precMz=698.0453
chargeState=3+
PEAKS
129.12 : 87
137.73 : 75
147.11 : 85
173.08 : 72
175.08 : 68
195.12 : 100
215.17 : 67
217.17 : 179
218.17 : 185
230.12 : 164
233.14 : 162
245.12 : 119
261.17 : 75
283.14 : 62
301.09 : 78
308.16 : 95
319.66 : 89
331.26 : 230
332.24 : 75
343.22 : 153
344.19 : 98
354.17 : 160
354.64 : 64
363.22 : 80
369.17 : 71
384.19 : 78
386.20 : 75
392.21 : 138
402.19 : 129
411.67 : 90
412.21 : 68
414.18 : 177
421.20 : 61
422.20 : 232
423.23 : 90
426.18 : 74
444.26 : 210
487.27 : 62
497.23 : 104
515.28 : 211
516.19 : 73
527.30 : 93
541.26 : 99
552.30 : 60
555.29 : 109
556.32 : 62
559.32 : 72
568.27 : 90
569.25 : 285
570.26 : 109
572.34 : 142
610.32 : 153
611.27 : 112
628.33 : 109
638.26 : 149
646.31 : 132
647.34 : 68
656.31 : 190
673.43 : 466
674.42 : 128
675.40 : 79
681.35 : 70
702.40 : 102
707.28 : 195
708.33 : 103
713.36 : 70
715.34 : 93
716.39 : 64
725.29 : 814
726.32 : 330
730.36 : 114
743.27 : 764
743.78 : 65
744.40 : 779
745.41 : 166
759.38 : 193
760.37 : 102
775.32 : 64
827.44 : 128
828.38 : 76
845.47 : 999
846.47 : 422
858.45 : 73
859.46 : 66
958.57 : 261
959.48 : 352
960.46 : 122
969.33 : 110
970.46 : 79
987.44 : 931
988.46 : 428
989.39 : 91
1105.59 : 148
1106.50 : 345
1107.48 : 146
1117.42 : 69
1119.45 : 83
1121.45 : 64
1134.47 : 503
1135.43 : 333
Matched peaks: y1 at 147.11; y2 at 218.17; y3 at 331.26; y4 at 444.26; y5 at 572.34; y6 at 673.43; y7 at 744.40; y8 at 845.47; y9 at 958.57; y10 at 1105.59; b2 at 195.12; b3 at 308.16; b4 at 422.20; b5 at 569.25; b6 at 656.31; b7 at 743.27; b9 at 987.44; b10 at 1134.47; b10^2 at 568.27; y1-H2O at 129.12; y4-H2O at 426.18; y5-NH3 at 555.29; b5-NH3 at 552.30; b6-H2O at 638.26; b7-H2O at 725.29; a5 at 541.26; a6 at 628.33; a7 at 715.34; b4 M+1 at 423.23; b5 M+1 at 570.26; y6 M+1 at 674.42; b7-H2O M+1 at 726.32; y7 M+1 at 745.41; y8 M+1 at 846.47; b9 M+1 at 988.46; b10 M+1 at 1135.43
ID: HGINFSSPFFITATQILAK (near certain, 99%)
PTMs: none; Elemental formula: C99H150N24O26; Error: -0.6 ppm; Intensity explained: 60%; Bonds covered: 16 of 18; Protein match: Extracellular solute-binding protein, family 3 (Tery_4514, Q10W75); Protein positions: 119-137; Taxon: Trichodesmium erythraeum; Observed mass: 2091.114 Da; Order not fixed by the main ion series: H1-G2, P8-F9

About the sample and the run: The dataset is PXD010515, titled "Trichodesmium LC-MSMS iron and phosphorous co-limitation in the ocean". Taxon: Trichodesmium erythraeum IMS101. Conditions of this sample: strain: IMS101. Protease: trypsin. Analysis was carried out on Orbitrap Fusion. Fragment tolerance: 0.5 m/z.